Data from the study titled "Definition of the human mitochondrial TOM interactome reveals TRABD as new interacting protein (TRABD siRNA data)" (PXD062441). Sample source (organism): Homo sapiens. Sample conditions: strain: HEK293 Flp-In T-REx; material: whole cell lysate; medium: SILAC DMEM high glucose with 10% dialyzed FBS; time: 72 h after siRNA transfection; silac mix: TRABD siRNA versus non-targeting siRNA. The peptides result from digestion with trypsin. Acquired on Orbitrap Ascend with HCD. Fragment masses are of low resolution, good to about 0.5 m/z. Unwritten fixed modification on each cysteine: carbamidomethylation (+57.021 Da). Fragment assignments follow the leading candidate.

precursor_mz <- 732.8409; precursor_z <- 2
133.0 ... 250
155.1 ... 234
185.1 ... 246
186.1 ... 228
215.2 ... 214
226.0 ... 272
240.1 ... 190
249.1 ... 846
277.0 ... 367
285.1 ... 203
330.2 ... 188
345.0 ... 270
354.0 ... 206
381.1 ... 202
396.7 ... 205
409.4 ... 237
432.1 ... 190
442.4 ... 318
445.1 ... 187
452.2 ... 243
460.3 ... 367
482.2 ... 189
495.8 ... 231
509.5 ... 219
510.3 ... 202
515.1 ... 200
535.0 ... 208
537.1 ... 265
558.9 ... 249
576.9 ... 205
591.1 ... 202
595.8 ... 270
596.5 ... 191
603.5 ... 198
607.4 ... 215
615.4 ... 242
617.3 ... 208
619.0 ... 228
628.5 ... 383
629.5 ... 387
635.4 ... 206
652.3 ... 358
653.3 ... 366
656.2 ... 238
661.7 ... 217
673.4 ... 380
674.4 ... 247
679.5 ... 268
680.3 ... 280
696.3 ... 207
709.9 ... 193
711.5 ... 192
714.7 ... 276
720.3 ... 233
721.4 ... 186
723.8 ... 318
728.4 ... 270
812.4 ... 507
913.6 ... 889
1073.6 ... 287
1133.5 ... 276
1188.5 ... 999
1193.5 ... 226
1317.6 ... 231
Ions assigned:
mz,ion
155.1,y(1)
249.1,a(2)
277.0,b(2)
482.2,y(4)
596.5,y(5)
653.3,b(5)
723.8,parent-H2O^2+
812.4,y(7)
913.6,y(8)
1073.6,y(9)
1188.5,y(10)
1317.6,y(11)
Assignment: FEDCTSENTLIK[Label:13C(6)15N(2)]
Match confidence: 0.99
Modifications: a heavy SILAC label on K12; Elemental formula: C55[13C]6H97N13[15N]2O24S; Precursor error: -1.4 ppm; Explained intensity: 30%; Bond coverage: 8 of 11; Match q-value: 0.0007; Source protein: Pre-mRNA-splicing factor ATP-dependent RNA helicase PRP16 (DHX38, Q92620); Measured neutral mass: 1463.667 Da; Stretches of unproven order: S6-E7, T9-I11